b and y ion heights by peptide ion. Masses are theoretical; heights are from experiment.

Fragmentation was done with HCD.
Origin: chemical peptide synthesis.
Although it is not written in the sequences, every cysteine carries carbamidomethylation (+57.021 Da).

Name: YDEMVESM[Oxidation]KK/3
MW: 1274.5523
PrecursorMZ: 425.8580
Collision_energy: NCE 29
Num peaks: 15
147.1128 30 y1
255.1412 7 y4^2
275.2078 15 y2
279.0975 41 b2
369.1967 19 y6^2
408.1401 41 b3
422.2432 7 y3
434.7170 33 y7^2
499.2383 15 y8^2
509.2752 59 y4
539.1806 7 b4
556.7518 52 y9^2
638.3178 100 y5
737.3862 74 y6
868.4267 37 y7

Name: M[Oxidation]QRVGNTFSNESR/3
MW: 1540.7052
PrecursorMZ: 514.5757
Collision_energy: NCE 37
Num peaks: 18
175.1190 10 y1
262.1510 28 y2
276.1013 2 b2
351.6712 6 b6^2
391.1936 9 y3
402.1951 4 b7^2
432.2024 5 b3
505.2365 24 y4
531.2708 3 b4
588.2922 7 b5
592.2686 100 y5
633.8129 4 y11^2
697.8422 3 y12^2
702.3351 19 b6
739.3369 24 y6
803.3829 13 b7
840.3846 4 y7
1011.4490 1 y9

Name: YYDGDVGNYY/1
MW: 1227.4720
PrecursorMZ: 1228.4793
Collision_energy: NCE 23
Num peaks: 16
327.1339 3 b2
345.1445 4 y2
442.1609 4 b3
459.1874 2 y3
499.1823 3 b4
516.2089 4 y4
614.2093 22 b5
615.2773 24 y5
713.2777 59 b6
730.3043 4 y6
770.2991 22 b7
787.3257 10 y7
884.3421 54 b8
902.3527 19 y8
1047.4054 100 b9
1065.4160 4 y9

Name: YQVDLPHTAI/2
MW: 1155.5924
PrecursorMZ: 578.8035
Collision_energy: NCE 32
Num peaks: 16
132.1019 4 y1
203.1390 2 y2
292.1292 100 b2
304.1867 2 y3
391.1976 6 b3
427.2138 1 b7^2
441.2456 14 y4
477.7376 1 b8^2
506.2245 4 b4
538.2984 76 y5
619.3086 2 b5
651.3824 17 y6
716.3614 13 b6
766.4094 22 y7
865.4778 50 y8
993.5364 3 y9